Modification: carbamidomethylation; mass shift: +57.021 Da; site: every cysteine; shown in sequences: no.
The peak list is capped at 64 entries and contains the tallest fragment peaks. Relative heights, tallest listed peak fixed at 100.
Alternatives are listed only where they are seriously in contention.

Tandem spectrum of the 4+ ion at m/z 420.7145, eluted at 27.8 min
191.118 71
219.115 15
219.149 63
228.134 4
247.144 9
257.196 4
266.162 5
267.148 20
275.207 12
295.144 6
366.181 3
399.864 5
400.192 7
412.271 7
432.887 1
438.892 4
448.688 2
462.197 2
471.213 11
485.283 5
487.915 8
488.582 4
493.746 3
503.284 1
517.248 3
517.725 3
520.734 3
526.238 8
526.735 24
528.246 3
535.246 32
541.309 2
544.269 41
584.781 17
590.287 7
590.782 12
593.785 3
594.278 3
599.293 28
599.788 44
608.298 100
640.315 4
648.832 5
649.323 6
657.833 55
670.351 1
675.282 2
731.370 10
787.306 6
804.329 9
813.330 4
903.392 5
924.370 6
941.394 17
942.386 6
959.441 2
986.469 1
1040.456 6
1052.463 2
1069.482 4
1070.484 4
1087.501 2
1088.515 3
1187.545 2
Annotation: 275.21: y2, 412.27: y3, 541.31: y4, 670.35: y5, 493.75: y7^2, 544.27: y8^2, 608.30: y9^2, 657.83: y10^2, 438.89: y10^3, 731.37: y11^2, 487.92: y11^3, 219.12: b2, 366.18: b3, 257.20: y2-18, 599.29: y9-18^2, 599.79: y9-17^2, 648.83: y10-18^2, 649.32: y10-17^2, 191.12: a2, 219.15: internal FV-28, 228.13: internal VQ, 247.14: internal FV, 266.16: internal HK, 267.15: internal FF-28, 295.14: internal FF
Peptide call: AFFVQTCREEHKK, secure, 99%
Mods: only the fixed ones; Molecular formula: C74H114N22O21S; Explained intensity: 69%; Observed mass: 1678.829 Da; Stretches of unproven order: A1-F2, C7-R8

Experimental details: organism=Homo sapiens. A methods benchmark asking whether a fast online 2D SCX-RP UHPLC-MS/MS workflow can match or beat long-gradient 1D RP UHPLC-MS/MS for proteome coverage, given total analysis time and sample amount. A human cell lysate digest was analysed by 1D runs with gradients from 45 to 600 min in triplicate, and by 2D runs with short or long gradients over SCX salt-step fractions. Conditions of this sample: material: cell lysate tryptic digest; method: 1D RP UHPLC-MS/MS, 240 min gradient. Spectra were acquired by HCD fragmentation.